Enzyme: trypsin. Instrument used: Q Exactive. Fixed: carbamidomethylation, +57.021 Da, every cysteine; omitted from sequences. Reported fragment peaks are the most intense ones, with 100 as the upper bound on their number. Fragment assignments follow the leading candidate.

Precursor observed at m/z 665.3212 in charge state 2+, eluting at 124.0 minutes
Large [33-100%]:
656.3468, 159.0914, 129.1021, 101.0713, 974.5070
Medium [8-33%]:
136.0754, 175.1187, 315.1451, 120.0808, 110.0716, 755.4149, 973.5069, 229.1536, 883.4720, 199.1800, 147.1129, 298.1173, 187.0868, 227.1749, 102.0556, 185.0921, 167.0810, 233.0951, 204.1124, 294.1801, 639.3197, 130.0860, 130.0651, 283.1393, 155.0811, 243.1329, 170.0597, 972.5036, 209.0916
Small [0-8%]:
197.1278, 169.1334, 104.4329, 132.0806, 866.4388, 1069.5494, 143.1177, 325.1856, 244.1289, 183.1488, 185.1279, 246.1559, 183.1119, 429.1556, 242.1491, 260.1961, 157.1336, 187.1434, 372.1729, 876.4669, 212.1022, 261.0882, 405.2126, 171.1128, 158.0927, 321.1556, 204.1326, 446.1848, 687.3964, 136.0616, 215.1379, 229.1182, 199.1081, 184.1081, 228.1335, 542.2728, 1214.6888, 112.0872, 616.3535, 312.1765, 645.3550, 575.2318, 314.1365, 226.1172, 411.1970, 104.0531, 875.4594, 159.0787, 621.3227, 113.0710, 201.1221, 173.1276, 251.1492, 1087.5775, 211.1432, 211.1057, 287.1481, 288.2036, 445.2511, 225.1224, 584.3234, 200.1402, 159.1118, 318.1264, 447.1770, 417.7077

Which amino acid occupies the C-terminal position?
R, that is, arginine.

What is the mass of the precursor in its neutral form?
1328.628 Da, the result of (m/z minus 1.00728) times 2.

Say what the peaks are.
Q immonium (101.0713); a1 (102.0556); M immonium (104.0531); R-NH3 immonium (112.0872); y1-NH3 (158.0927); W immonium (159.0914); y1 (175.1187); a2 (233.0951); y2 (246.1559); b2 (261.0882); int. PNA (283.1393); int. QVP (325.1856); int. PNAQ (411.1970); b3-H2O (429.1556); y4 (445.2511); int. MWQ (446.1848); y5-NH3 (542.2728); b4 (575.2318); y6-NH3 (639.3197); y6 (656.3468); y7 (755.4149); y8-NH3 (866.4388); y8 (883.4720); y9 (1069.5494)

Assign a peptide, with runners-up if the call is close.
EMWQVPNAQAR
Match probability: 99%
Other candidates: none close

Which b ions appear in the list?
b2 and b4.

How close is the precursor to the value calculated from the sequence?
Calculation gives m/z 665.3221, hence an error of -1.3 ppm.

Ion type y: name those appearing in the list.
y1, y2, y4, y6, y7, y8 and y9.

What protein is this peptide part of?
2-oxoacid:ferredoxin/flavodoxin oxidoreductase, gamma subunit (L490_4275, A0ABR4RJK6), residues 279 to 289.